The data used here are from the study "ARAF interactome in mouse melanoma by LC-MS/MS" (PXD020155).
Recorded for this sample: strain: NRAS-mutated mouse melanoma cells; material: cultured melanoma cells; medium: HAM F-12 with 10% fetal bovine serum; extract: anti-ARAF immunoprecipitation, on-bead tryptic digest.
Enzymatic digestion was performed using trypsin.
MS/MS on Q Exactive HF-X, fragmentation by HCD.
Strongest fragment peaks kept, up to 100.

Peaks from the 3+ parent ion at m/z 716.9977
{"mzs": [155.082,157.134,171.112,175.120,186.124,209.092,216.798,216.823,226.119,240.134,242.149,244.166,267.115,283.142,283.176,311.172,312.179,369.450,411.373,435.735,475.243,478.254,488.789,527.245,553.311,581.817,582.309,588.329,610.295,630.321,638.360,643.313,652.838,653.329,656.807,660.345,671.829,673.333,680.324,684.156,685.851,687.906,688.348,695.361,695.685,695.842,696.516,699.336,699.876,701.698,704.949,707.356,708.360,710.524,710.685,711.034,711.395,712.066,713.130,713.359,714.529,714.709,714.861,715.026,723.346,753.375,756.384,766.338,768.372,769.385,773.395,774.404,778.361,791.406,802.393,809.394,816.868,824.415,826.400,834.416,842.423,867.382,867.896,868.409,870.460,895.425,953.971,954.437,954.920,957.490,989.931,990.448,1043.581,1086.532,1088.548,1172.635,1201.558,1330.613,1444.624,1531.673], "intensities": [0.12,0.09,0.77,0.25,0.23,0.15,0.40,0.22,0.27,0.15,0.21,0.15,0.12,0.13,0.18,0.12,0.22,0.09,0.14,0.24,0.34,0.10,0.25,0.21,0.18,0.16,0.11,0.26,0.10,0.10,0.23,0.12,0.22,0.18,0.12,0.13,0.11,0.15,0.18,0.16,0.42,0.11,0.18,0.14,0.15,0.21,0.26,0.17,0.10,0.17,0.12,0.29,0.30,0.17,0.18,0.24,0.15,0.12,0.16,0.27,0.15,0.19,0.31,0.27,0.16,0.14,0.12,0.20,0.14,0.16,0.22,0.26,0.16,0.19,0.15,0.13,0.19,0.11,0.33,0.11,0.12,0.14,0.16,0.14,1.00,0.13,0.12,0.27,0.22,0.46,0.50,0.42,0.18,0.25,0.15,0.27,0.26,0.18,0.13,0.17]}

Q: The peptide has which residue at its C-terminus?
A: Arginine [R].

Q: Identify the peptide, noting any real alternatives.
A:
1) AVASSTTSNEDESPGQIYHR (prob. 0.99)

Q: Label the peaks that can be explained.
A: y1 175.120 | y2 312.179 | y3 475.243 | y4 588.329 | y6 773.395 | y7 870.460 | y7++ 435.735 | y8 957.490 | y9 1086.532 | y10 1201.558 | y11 1330.613 | y12 1444.624 | y13 1531.673 | y13++ 766.338 | y14++ 816.868 | y15++ 867.382 | y17++ 954.437 | y18++ 989.931 | b2 171.112 | b3 242.149 | y6-NH3 756.384 | y11-H2O++ 656.807 | b4-H2O 311.172 | internal PGQ 283.142

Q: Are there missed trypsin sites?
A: Zero missed sites.

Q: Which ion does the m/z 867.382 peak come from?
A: m/z 867.382 is identified as y15++, representing the last 15 residues (TTSNEDESPGQIYHR), charge 2+.